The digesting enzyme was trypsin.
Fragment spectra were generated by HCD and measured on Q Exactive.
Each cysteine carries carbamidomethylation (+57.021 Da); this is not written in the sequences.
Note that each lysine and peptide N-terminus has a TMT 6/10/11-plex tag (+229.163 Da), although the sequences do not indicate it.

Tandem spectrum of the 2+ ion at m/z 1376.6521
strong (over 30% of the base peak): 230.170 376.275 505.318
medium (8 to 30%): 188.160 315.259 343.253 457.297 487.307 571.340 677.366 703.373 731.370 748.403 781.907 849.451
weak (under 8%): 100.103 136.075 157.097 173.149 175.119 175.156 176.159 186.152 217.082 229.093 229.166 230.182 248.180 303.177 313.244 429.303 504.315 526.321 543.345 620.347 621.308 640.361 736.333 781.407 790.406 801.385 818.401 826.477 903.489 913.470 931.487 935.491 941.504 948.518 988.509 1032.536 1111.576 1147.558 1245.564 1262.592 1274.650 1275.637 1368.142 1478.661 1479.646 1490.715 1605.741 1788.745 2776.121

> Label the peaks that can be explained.
  376.275 y1 +K
  505.318 y2 +E
  620.347 y3 +D
  677.366 y4 +G
  748.403 y5 +A
  849.451 y6 +T
  948.518 y7 +V
  1111.576 y8 +Y
  1274.650 y9 +Y
  1490.715 y11 +SE
  1605.741 y12 +D
  343.253 b1 +I
  457.297 b2 +N
  571.340 b3 +N
  731.370 b4 +C
  818.401 b5 +S
  931.487 b6 +L
  1032.536 b7 +T
  1147.558 b8 +D
  1262.592 b9 +D
  1478.661 b11 +SE
  487.307 y2-H2O
  913.470 b6-H2O
  1245.564 b9-NH3
  315.259 a1
  429.303 a2
  543.345 a3
  703.373 a4
  790.406 a5
  903.489 a6
  1368.142 parent-NH3++
  217.082 int TD
  229.093 int NN
  136.075 imm Y
  230.170 whole tag

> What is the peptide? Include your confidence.
INNCSLTDDSEYYVTAGDEK - 99%

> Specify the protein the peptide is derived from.
Myosin-binding protein C, slow-type (Mybpc1, A0A571BEN1), residues 298 to 317.

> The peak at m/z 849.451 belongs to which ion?
m/z 849.451 = y6; the last 6 residues (TAGDEK), charge 1+.

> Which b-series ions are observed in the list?
b1, b2, b3, b4, b5, b6, b7, b8, b9 and b11.

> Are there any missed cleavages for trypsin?
Zero.